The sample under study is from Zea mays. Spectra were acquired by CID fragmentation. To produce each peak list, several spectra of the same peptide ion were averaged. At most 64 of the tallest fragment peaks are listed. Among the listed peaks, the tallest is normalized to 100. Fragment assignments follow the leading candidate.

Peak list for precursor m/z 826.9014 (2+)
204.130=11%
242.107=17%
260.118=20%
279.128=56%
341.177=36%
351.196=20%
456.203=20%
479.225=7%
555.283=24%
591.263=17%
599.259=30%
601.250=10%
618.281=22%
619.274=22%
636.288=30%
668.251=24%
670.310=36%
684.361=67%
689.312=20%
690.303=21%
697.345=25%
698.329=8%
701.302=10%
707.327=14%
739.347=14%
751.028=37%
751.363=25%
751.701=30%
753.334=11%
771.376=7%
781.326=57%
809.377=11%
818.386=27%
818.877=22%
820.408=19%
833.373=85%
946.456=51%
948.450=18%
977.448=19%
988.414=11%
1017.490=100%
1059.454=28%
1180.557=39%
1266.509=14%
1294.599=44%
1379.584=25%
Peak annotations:
m/z 204.13: y2 +GK
m/z 351.20: y3 +F
m/z 555.28: y5 +GF
m/z 670.31: y6 +D
m/z 833.37: y7 +Y
m/z 946.46: y8 +L
m/z 1017.49: y9 +A
m/z 1180.56: y10 +Y
m/z 1294.60: y11 +N
m/z 697.35: y12^2+ +V
m/z 260.12: b3 +SAT
m/z 636.29: b6 +VNY
m/z 707.33: b7 +A
m/z 820.41: b8 +L
m/z 739.35: y13-NH3^2+
m/z 242.11: b3-H2O
m/z 341.18: b4-H2O
m/z 456.20: b5-NH3
m/z 618.28: b6-H2O
m/z 619.27: b6-NH3
m/z 689.31: b7-H2O
m/z 690.30: b7-NH3
m/z 818.39: p-NH3^2+
m/z 818.88: p-NH3^2+ isotope
Peptide candidates:
* SATVNYALYDGFFGK - 0.99
Explained intensity: 59%